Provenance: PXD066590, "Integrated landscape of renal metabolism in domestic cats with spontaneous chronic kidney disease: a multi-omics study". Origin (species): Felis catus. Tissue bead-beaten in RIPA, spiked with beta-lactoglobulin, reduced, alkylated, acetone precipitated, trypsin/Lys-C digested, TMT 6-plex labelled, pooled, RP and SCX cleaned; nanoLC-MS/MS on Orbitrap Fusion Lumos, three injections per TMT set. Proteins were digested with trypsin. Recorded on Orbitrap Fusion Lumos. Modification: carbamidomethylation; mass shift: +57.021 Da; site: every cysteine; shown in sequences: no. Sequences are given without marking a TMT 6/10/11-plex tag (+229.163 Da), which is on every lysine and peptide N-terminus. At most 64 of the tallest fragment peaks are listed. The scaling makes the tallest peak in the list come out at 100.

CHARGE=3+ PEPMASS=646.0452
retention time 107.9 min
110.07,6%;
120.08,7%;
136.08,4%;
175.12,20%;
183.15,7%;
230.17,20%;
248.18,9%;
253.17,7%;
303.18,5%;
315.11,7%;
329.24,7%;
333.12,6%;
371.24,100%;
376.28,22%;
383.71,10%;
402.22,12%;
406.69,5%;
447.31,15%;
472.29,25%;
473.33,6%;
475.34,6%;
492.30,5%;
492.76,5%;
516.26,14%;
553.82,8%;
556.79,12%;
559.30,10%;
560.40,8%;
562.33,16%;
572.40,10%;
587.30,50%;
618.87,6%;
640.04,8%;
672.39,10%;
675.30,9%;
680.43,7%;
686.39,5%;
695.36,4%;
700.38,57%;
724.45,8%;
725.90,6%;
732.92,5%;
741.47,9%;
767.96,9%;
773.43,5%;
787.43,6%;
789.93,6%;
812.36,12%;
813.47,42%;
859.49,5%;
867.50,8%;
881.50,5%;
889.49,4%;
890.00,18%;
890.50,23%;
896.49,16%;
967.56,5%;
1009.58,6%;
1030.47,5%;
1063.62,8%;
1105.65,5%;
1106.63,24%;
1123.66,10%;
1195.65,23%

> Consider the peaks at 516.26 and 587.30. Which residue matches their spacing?
The match is alanine (A): gap 71.04, residue mass 71.04.

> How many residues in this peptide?
Peptide length = 16 residues.

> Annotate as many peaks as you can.
175.12  y1
472.29  y4
741.47  y6
371.24  y6++
1123.66  y10
562.33  y10++
618.87  y11++
767.96  y14++
402.22  b2
516.26  b3
587.30  b4
700.38  b5
813.47  b6
1195.65  b10
732.92  b12++
881.50  b15++
724.45  y6-NH3
896.49  y8-NH3
1009.58  y9-NH3
1105.65  y10-H2O
1106.63  y10-NH3
553.82  y10-NH3++
559.30  a4
672.39  a5
640.04  p-H2O+++
230.17  intact tag

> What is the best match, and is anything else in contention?
GDNALLPIGDLRPVTR
Estimated confidence: 0.99
Also possible: none